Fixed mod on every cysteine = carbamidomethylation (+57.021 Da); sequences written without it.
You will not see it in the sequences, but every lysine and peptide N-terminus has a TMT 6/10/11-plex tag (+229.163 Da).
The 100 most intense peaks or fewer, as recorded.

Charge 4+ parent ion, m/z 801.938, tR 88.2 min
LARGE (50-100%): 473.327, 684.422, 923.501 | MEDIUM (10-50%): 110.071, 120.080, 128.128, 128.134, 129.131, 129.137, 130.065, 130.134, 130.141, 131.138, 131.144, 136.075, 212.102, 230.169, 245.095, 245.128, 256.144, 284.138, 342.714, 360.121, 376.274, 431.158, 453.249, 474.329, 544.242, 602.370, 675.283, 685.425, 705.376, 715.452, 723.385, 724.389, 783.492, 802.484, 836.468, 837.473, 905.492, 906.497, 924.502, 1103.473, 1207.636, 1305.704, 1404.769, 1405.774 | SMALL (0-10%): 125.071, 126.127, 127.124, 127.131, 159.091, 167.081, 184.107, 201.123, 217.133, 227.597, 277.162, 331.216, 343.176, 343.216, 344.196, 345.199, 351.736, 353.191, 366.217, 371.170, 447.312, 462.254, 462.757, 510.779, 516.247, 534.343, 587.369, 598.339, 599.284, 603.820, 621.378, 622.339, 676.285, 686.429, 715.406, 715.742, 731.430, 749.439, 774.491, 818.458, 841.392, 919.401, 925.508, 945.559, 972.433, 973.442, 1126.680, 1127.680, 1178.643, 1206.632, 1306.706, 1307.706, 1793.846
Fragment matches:
imm(F) 120.080
reporter ion 126.127
reporter ion 127.124
reporter ion 127.131
reporter ion 128.128
reporter ion 128.134
reporter ion 129.131
reporter ion 129.137
reporter ion 130.134
reporter ion 130.141
reporter ion 131.138
reporter ion 131.144
imm(W) 159.091
internal PN-CO 184.107
internal IS 201.123
internal PN 212.102
internal PF-CO 217.133
tag ion 230.169
internal M(+15.99)P 245.095
internal PF 245.128
internal PW-CO 256.144
internal PW 284.138
y4²⁺ 342.714
y4²⁺+i 343.216
internal PFV 344.196
internal SPW 371.170
y1 376.274
y2 473.327
y2+i 474.329
y3 587.369
b4 622.339
internal PMDALM(+15.99) 675.283
internal PMDALM(+15.99)+i 676.285
y4 684.422
y4+i 685.425
y4+2i 686.429
b5-H2O 705.376
b5 723.385
b5+i 724.389
y5 783.492
b6-H2O 818.458
b6 836.468
b6+i 837.473
b7-H2O 905.492
b7-H2O+i 906.497
b7 923.501
b7+i 924.502
b7+2i 925.508
y8 1126.680
y8+i 1127.680
a9 1178.643
b9 1206.632
b9+i 1207.636
b10 1305.704
b10+i 1306.706
b10+2i 1307.706
b11 1404.769
b11+i 1405.774
Proposed peptide: SFGTTISPWVVPMDALM(+15.99)PFVVPNPK (possible, 55%); or SFGTTISPWVVPM(+15.99)DALMPFVVPNPK (possible, 40%)
Positional isomers that this scan does not fully resolve.
Source protein: Fumarylacetoacetase (Fah, P35505) | Location: 254-278 | Measured neutral mass: 3203.723 Da

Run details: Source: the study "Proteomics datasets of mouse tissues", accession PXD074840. Sampled organism(s): Mus musculus. Recorded for this sample: strain: C57BL/6N; sex: male and female mixed in TMT set. Protein digestion was performed with trypsin. Fragmentation: HCD; instrument: Orbitrap Exploris 240.